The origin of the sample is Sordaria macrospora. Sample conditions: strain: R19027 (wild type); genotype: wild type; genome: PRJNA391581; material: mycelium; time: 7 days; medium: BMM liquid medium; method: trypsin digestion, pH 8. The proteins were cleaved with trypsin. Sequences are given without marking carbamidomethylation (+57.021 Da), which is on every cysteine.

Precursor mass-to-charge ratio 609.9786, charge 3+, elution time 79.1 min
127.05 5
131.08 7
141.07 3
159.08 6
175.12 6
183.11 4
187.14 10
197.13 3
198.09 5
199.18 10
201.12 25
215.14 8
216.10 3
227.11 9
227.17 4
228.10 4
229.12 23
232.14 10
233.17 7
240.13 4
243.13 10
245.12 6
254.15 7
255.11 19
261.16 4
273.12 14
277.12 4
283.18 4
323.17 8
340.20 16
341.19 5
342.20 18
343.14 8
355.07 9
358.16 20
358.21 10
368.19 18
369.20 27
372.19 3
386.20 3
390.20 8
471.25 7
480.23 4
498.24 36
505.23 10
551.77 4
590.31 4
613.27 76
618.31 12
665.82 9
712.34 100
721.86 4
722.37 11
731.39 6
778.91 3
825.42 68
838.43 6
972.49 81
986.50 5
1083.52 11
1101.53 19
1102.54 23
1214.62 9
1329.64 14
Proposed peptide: GGGTLLDLEFLVDEHGR
Confidence: 99%
Alternative assignments: none
PTMs: none
Calculated mass: 1826.9163 Da
Error: -1.3 ppm
Matched intensity: 85%
Residues the ladder does not order: G1-T4
Peak identities: GT-28 internal (131.08) | GT-18 internal (141.07) | GT internal (159.08) | y1 (175.12) | TL-28 internal (187.14) | TL-18 internal (197.13) | GGT-18 internal (198.09) | LL-28 internal (199.18) | LD-28 internal (201.12) | TL internal (215.14) | GGT internal (216.10) | LL internal (227.17) | LD internal (229.12) | y2 (232.14) | FL-28 internal (233.17) | LE internal (243.13) | a4 (245.12) | b4-18 (255.11) | FL internal (261.16) | b4 (273.12) | EF internal (277.12) | LLD internal (342.20) | DLE internal (358.16) | a5 (358.21) | b5-18 (368.19) | y3 (369.20) | LEF-18 internal (372.19) | b5 (386.20) | LEF internal (390.20) | LDLE internal (471.25) | y4-18 (480.23) | y4 (498.24) | DLEF internal (505.23) | y5 (613.27) | y6 (712.34) | y12^2 (721.86) | y7 (825.42) | b9-18 (838.43) | y8 (972.49) | y9-18 (1083.52) | y9 (1101.53) | y9+i (1102.54) | y10 (1214.62) | y11 (1329.64)